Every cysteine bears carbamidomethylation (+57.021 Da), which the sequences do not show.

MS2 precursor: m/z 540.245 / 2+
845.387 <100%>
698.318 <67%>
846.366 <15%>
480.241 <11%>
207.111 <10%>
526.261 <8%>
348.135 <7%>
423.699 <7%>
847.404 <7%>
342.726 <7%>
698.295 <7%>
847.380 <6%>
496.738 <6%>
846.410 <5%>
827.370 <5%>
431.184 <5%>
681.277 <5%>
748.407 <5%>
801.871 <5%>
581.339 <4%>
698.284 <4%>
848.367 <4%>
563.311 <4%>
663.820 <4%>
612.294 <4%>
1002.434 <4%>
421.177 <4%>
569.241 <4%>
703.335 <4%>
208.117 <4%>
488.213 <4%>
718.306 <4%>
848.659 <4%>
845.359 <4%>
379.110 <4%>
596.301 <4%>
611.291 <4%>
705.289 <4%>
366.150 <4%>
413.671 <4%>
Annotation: a2 = 207.111, internal FSM-H2O = 348.135, internal FSM = 366.150, y4 = 480.241, y8-NH3²⁺ = 488.213, y8²⁺ = 496.738, y5 = 611.291, y6 = 698.318, y7-H2O = 827.370, y7 = 845.387
Best match: SFFSMFGEK (prob. 0.99)
Formula: C51H70N10O14S | Cleavages seen: 5 of 8 | From protein: GTP-binding protein (NEF87_001487, A0ABY6HS36) | Taxon: Candidatus Lokiarchaeum | Precursor neutral mass: 1078.475 Da

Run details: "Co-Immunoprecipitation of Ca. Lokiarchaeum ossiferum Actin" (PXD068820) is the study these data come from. Sample organism: Candidatus Lokiarchaeum ossiferum. Conditions of this sample: material: formaldehyde-crosslinked cell lysate; treatment: anti-Lokiactin antibody pull-down; extract: immunoprecipitation, on-bead digest. Protease: trypsin. These spectra were measured on timsTOF HT.